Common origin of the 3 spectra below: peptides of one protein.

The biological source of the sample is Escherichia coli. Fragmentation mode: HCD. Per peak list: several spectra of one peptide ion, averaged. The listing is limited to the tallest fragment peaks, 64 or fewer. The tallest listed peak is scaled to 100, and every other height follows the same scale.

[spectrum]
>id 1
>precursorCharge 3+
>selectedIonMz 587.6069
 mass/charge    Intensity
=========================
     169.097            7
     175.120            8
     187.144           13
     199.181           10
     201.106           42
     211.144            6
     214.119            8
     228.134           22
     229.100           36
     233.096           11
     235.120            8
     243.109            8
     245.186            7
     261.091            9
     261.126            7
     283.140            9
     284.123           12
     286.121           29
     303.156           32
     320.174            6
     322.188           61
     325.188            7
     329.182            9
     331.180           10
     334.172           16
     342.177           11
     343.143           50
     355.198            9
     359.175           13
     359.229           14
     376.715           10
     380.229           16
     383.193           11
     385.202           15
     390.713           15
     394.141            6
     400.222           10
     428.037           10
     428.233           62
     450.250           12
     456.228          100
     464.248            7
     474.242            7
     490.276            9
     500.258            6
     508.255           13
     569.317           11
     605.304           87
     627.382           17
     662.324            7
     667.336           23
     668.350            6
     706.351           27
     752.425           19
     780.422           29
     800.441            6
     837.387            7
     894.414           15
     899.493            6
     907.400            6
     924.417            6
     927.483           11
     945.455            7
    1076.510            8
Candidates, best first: {"VNQFGGYTGMTPADFR": 0.99}
Ions assigned: {"175.12": "y1", "214.12": "b2", "284.12": "internal PAD", "303.16": "y5^2", "322.19": "y2", "342.18": "b3", "508.26": "y4", "605.30": "y5", "706.35": "y6", "837.39": "y7", "894.41": "y8", "907.40": "b9-NH3", "924.42": "b9"}

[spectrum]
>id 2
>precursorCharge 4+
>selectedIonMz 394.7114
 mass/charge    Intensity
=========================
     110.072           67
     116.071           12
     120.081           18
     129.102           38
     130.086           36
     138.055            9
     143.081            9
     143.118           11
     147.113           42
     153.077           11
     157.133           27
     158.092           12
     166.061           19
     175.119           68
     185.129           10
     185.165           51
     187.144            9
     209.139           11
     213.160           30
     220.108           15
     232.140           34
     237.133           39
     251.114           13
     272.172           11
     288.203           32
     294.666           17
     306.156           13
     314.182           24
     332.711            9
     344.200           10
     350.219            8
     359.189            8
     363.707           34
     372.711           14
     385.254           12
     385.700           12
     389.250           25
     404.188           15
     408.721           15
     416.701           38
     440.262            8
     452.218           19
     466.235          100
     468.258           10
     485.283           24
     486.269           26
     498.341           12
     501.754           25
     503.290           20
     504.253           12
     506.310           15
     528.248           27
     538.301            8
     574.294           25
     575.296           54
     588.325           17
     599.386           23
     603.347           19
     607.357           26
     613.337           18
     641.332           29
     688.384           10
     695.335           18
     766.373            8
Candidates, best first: {"VHITHVEDAANTLR": 0.99}
Ions assigned: {"110.07": "imm(H)", "158.09": "y1-NH3", "175.12": "y1", "209.14": "a2", "237.13": "b2", "288.20": "y2", "294.67": "b5^2", "314.18": "y6-H2O^2", "344.20": "b6^2", "350.22": "b3", "389.25": "y3", "408.72": "b7^2", "466.24": "b8^2", "485.28": "y4-H2O", "486.27": "y4-NH3", "501.75": "b9^2", "503.29": "y4", "588.33": "b5"}

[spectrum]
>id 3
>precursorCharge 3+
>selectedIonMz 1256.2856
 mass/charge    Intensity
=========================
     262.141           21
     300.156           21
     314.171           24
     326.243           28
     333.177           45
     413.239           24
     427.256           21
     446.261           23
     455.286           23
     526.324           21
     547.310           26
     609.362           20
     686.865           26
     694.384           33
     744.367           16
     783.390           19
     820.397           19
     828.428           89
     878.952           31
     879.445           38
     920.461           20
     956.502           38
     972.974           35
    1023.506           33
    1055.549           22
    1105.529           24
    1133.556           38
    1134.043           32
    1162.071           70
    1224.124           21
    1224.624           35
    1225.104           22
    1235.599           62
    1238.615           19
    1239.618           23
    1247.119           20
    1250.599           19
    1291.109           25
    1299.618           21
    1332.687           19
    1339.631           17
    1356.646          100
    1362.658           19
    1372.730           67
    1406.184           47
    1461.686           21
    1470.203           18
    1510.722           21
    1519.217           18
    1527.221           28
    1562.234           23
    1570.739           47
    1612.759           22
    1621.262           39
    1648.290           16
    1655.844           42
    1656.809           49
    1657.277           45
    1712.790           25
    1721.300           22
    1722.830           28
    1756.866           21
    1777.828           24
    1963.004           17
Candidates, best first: {"VLIEATSNQVNQFGGYTGMTPADFREFVFTIADK": 0.99}
Ions assigned: {"262.14": "y2", "300.16": "internal IAD", "314.17": "internal IEA", "326.24": "b3", "333.18": "y3", "427.26": "internal LIEA", "446.26": "y4", "455.29": "b4", "526.32": "b5", "547.31": "y5", "609.36": "b6-H2O", "686.87": "y11^2", "694.38": "y6", "744.37": "y12^2", "828.43": "b8", "878.95": "y15^2", "879.45": "y15^2 iso1", "956.50": "b9", "972.97": "y17^2", "1023.51": "y18^2", "1133.56": "y20^2", "1134.04": "y20^2 iso1", "1162.07": "y21^2", "1235.60": "y22^2", "1250.60": "p-NH3^3", "1291.11": "y23-NH3^2", "1299.62": "y23^2", "1356.65": "y24^2", "1372.73": "y11", "1406.18": "y25^2", "1461.69": "y26-NH3^2", "1470.20": "y26^2", "1527.22": "y27^2", "1562.23": "y28-NH3^2", "1570.74": "y28^2", "1612.76": "y29-NH3^2", "1621.26": "y29^2", "1648.29": "y30-NH3^2", "1655.84": "y14", "1656.81": "y30^2", "1712.79": "y31-NH3^2", "1721.30": "y31^2", "1756.87": "y15", "1777.83": "y32^2"}

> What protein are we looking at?
D-tagatose-1,6-bisphosphate aldolase subunit GatZ (gatZ, P0C8J8).

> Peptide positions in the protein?
VLIEATSNQVNQFGGYTGMTPADFREFVFTIADK (41-74), VNQFGGYTGMTPADFR (50-65), VHITHVEDAANTLR (185-198).

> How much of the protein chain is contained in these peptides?
The peptides cover 48 of the 420 residues, i.e. 11%.